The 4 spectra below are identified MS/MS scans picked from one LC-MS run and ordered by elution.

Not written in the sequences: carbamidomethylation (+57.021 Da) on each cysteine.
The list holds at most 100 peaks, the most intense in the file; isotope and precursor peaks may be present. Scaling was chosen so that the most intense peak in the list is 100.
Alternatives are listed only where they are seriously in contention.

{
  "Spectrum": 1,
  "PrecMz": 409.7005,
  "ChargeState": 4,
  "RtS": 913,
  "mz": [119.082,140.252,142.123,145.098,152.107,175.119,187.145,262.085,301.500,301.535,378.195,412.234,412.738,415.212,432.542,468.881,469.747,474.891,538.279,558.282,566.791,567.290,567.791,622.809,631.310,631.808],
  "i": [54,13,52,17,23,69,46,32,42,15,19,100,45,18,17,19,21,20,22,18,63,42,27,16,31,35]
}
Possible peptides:
1. LTCEGHDHANAVRR (90%)
Stretches of unproven order: L1-C3, H8-R13
Fragment matches: 175.119 [y1+], 187.145 [a2+], 262.085 [internal-TC], 378.195 [y10+++], 412.234 [y7++], 412.738 [y7++ 13C], 469.747 [y8++], 538.279 [y9++], 558.282 [y10-NH3++], 566.791 [y10++], 567.290 [y10++ 13C], 567.791 [y10++ 13C2], 631.310 [y11++], 631.808 [y11++ 13C]

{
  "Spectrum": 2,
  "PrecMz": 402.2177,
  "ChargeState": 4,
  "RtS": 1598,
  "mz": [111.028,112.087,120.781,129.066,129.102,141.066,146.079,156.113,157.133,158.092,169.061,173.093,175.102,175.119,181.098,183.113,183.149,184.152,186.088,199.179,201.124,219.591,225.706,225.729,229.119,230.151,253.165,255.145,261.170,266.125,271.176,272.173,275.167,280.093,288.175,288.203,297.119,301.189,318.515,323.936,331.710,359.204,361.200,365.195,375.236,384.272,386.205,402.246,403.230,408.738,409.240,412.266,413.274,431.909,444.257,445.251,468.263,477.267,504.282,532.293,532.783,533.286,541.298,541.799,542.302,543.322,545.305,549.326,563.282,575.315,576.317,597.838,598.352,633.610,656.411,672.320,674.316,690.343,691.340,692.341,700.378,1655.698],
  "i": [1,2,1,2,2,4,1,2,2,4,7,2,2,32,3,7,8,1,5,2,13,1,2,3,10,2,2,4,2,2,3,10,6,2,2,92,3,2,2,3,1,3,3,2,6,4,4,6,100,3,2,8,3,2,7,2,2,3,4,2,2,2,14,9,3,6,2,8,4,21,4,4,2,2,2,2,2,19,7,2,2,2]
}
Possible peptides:
1. EGQPIGAHVTLRGDR (90%)
Stretches of unproven order: E1-P4, G6-A7, T10-D14
Fragment matches: 112.087 [imm. R-NH3], 158.092 [y1-NH3+], 169.061 [b2-H2O+], 175.119 [y1+], 266.125 [internal-GAH], 297.119 [b3-H2O+], 318.515 [y8+++], 359.204 [y6++], 361.200 [y10+++], 365.195 [internal-GAHV], 408.738 [y7++], 409.240 [y7++ 13C], 468.263 [y8-H2O++], 477.267 [y8++], 532.293 [y10-H2O++], 532.783 [y10-NH3++], 533.286 [y10-NH3++ 13C], 541.298 [y10++], 541.799 [y10++ 13C], 542.302 [y10++ 13C2], 597.838 [y11++], 700.378 [y6-NH3+]

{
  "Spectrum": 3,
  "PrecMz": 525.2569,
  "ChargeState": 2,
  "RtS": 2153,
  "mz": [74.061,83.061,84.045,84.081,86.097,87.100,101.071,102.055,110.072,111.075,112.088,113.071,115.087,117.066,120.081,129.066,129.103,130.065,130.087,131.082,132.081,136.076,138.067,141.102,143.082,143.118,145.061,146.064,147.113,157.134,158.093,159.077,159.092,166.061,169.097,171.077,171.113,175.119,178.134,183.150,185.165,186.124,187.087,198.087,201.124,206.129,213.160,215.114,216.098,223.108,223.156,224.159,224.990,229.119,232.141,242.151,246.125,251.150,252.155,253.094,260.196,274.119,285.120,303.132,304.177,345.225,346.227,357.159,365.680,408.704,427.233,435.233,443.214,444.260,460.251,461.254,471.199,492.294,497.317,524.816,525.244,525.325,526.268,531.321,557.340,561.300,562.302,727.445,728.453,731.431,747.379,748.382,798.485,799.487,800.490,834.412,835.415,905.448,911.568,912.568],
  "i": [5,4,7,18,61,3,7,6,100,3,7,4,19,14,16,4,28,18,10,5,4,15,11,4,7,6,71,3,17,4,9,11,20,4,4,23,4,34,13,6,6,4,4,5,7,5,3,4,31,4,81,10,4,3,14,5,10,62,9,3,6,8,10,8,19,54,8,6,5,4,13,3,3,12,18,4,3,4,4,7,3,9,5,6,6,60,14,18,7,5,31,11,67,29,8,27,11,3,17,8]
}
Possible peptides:
1. SGASWTDIGR (99%)
Stretches of unproven order: S1-G2
Fragment matches: 74.061 [imm. T], 86.097 [imm. L/I], 87.100 [imm. L/I 13C], 112.088 [imm. R-NH3], 117.066 [a2+], 145.061 [b2+], 146.064 [b2+ 13C], 158.093 [y1-NH3+], 159.092 [imm. W], 175.119 [y1+], 198.087 [b3-H2O+], 215.114 [y2-NH3+], 216.098 [b3+], 232.141 [y2+], 285.120 [b4-H2O+], 303.132 [b4+], 345.225 [y3+], 346.227 [y3+ 13C], 365.680 [y6-NH3++], 408.704 [y7-H2O++], 460.251 [y4+], 461.254 [y4+ 13C], 471.199 [b5-H2O+], 561.300 [y5+], 562.302 [y5+ 13C], 747.379 [y6+], 748.382 [y6+ 13C], 834.412 [y7+], 835.415 [y7+ 13C], 905.448 [y8+]

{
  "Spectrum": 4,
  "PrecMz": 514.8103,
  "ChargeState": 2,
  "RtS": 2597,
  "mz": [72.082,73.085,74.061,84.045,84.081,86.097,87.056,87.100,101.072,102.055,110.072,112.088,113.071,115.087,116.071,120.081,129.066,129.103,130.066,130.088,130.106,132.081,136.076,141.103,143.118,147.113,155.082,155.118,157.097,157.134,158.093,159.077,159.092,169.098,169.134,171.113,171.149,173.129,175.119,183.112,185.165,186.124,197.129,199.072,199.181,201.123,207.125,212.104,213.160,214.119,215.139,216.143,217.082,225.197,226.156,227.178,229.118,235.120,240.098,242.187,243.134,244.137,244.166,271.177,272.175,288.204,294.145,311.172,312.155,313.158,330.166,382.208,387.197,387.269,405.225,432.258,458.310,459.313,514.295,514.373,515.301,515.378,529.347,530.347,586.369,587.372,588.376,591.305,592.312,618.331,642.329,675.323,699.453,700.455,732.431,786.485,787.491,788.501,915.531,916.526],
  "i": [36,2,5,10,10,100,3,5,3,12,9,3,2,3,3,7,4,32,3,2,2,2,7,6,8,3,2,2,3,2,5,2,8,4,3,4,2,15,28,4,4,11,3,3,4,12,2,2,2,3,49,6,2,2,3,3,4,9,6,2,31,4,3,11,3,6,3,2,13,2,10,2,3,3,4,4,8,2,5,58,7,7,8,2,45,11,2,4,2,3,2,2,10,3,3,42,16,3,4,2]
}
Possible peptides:
1. LESLGAAVLR (99%)
Stretches of unproven order: none
Fragment matches: 72.082 [imm. V], 73.085 [imm. V 13C], 84.045 [imm. E-H2O], 86.097 [imm. L/I], 87.100 [imm. L/I 13C], 101.072 [internal-GA-CO], 102.055 [imm. E], 112.088 [imm. R-NH3], 129.066 [internal-GA], 143.118 [internal-LG-CO], 158.093 [y1-NH3+], 171.113 [internal-LG], 173.129 [internal-SL-CO], 175.119 [y1+], 183.112 [internal-SL-H2O], 185.165 [internal-VL-CO], 199.072 [internal-ES-H2O], 201.123 [internal-SL], 213.160 [internal-VL], 215.139 [a2+], 216.143 [a2+ 13C], 217.082 [internal-ES], 243.134 [b2+], 244.137 [b2+ 13C], 271.177 [y2-NH3+], 288.204 [y2+], 312.155 [b3-H2O+], 313.158 [b3-H2O+ 13C], 330.166 [b3+], 387.269 [y3+], 458.310 [y4+], 459.313 [y4+ 13C], 529.347 [y5+], 530.347 [y5+ 13C], 586.369 [y6+], 587.372 [y6+ 13C], 588.376 [y6+ 13C2], 699.453 [y7+], 700.455 [y7+ 13C], 786.485 [y8+], 787.491 [y8+ 13C], 788.501 [y8+ 13C2], 915.531 [y9+]

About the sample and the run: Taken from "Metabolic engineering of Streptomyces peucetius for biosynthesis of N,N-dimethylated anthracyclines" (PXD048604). Sample source (organism): Streptomyces peucetius subsp. caesius. Digestion protease: trypsin. Mass spectrometer Q Exactive HF, fragmentation HCD.